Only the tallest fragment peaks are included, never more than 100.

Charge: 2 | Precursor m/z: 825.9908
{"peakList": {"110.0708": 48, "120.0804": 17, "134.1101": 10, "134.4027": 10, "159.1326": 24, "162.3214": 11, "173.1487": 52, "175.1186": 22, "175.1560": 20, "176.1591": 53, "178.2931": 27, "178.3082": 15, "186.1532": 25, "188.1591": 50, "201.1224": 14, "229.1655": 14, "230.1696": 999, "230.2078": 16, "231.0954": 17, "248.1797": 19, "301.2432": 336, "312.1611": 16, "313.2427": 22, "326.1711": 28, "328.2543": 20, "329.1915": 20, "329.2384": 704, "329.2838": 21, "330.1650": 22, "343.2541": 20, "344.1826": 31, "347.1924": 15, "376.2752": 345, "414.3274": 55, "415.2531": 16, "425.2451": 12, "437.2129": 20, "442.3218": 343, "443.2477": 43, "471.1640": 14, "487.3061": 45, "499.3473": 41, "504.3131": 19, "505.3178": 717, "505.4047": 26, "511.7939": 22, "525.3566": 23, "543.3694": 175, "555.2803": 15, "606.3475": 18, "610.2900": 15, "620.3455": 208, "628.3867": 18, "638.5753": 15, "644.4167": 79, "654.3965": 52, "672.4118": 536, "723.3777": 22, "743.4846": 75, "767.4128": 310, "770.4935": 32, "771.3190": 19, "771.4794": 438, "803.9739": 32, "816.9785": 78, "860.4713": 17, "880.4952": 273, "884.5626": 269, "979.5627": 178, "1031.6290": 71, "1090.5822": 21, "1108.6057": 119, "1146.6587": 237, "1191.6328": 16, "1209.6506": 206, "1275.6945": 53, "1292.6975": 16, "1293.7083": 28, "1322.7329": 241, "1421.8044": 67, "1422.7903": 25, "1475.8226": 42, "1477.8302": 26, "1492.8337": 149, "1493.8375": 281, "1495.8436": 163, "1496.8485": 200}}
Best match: [TMT6plex]-VELLSLFDEK[TMT6plex]
Estimated confidence: 0.65
Could also be: [TMT6plex]-EVLLSLFDEK[TMT6plex] (prob. 0.05)
Two adjacent residues could be the other way round.
Neutral mass: 1649.967 Da
Fragment annotation, assuming the first:
y1 376.2752
y2 505.3178
y3 620.3455
y4 767.4128
y5 880.4952
y9 1322.7329
b1 329.2384
b5 771.4794
b6 884.5626
b7 1031.6290
b8 1146.6587
b9 1275.6945
y2-H2O 487.3061
a1 301.2432
a3 543.3694
a5 743.4846
precursor-H2O++ 816.9785
int. LS 201.1224
int. ELLS 443.2477
imm. F 120.0804
whole tag 230.1696

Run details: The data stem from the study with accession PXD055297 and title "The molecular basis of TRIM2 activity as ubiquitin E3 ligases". The study's record names Homo sapiens and Mus musculus. Recorded for this sample: method: TMT isobaric labelling, high pH reversed-phase fractionation, nanoLC-MS/MS DDA; fraction: fraction 3. Enzyme used for proteolysis: trypsin. For these spectra the fragmentation method was HCD.